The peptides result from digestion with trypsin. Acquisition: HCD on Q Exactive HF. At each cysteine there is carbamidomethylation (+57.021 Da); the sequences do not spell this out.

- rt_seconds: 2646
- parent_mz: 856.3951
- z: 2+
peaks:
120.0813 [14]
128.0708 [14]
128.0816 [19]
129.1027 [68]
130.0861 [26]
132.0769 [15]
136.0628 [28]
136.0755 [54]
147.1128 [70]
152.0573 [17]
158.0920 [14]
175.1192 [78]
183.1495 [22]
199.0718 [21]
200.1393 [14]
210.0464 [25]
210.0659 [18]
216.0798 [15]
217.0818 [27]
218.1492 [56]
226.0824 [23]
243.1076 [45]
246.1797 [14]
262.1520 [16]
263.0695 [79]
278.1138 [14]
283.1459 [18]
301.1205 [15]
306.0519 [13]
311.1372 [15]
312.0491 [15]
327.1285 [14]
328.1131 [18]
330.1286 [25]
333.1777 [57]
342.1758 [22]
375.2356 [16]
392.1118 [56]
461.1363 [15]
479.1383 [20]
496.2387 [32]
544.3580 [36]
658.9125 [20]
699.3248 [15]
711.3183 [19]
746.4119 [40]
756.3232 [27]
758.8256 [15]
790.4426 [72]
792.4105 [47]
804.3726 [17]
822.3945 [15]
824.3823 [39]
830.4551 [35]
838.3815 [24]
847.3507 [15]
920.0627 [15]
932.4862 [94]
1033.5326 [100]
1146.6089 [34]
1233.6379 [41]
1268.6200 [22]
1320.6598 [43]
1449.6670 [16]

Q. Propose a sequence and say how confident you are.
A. {"M[Oxidation]DESSLTGESDQIRK": "99%"}

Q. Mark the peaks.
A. y1 = 147.1128, y4 = 544.3580, y6 = 746.4119, y8 = 932.4862, y9 = 1033.5326, y10 = 1146.6089, y11 = 1233.6379, y12 = 1320.6598, b2 = 263.0695, b3 = 392.1118, b4 = 479.1383, y1-H2O = 129.1027, y1-NH3 = 130.0861, b2-CH4SO = 199.0718, b3-CH4SO = 328.1131, b4-H2O = 461.1363

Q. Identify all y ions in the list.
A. y1, y4, y6, y8, y9, y10, y11 and y12.